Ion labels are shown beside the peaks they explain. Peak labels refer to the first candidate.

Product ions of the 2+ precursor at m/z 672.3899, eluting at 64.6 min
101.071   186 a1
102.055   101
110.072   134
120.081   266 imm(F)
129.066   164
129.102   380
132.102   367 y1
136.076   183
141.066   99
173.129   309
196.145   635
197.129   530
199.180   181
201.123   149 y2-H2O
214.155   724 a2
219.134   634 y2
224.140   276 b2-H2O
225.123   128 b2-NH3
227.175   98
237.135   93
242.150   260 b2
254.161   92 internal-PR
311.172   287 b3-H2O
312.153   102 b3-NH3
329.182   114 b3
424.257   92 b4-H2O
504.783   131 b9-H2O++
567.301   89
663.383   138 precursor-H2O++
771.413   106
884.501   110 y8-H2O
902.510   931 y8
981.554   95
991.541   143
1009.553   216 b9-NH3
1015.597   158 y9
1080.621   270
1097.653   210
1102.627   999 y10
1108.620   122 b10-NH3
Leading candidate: QLSLPRFPSVSL
Confidence: 0.90
Molecular formula: C62H102N16O17; Mass error: +3.2 ppm; Protein match: Proline-rich protein 4 (PRR4, Q16378); Organism: Homo sapiens; Neutral mass: 1342.765 Da; Specificity: one end was not made by the enzyme

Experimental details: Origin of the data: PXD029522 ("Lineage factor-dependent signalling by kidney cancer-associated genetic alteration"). The sample material stems from Homo sapiens. Sample details: material: cells; health: clear cell renal cell carcinoma; treatment: anti-HIF2A pull-down. The proteins had been digested by trypsin. Instrument used: Q Exactive. Fragmentation used: HCD.